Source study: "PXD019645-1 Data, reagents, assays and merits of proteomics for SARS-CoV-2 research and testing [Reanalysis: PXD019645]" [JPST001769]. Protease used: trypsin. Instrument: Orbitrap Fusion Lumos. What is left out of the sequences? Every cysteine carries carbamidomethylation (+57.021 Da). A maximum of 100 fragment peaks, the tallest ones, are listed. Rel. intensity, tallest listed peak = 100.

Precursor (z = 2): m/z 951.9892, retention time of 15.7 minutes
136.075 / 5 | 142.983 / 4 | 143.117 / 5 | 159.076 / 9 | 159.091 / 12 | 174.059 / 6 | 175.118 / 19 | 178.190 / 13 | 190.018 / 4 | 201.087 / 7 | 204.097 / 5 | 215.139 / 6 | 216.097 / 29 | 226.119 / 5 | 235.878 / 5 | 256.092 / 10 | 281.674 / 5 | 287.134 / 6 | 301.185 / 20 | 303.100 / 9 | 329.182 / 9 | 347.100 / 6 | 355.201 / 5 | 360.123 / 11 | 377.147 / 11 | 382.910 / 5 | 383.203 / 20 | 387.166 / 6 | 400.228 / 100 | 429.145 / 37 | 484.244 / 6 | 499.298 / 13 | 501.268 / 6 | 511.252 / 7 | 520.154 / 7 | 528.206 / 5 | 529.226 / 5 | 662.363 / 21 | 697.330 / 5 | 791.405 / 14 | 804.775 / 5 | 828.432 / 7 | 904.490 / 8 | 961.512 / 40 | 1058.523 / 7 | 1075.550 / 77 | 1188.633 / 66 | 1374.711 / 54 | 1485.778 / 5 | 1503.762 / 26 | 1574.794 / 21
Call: TGGIAEWLNGLEYVPQR
P(correct): 99%
PTMs: none
Molecular formula: C86H131N23O26
Cleavages seen: 13 of 16
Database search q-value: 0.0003
Neutral mass: 1901.964 Da
Assigned peaks:
y(1) 175.118
y(3) 400.228
y(4) 499.298
y(5) 662.363
y(6) 791.405
y(7) 904.490
y(8) 961.512
y(9) 1075.550
y(10) 1188.633
y(11) 1374.711
y(13) 1574.794
b(2) 159.076
b(3) 216.097
b(4) 329.182
b(8) 828.432
b(14) 1503.762
y(3)-NH3 383.203
y(9)-NH3 1058.523
b(6)-H2O 511.252
b(7)-H2O 697.330
a(4) 301.185
AE internal 201.087
PQ internal 226.119
AEW internal 387.166
Y immonium 136.075
W immonium 159.091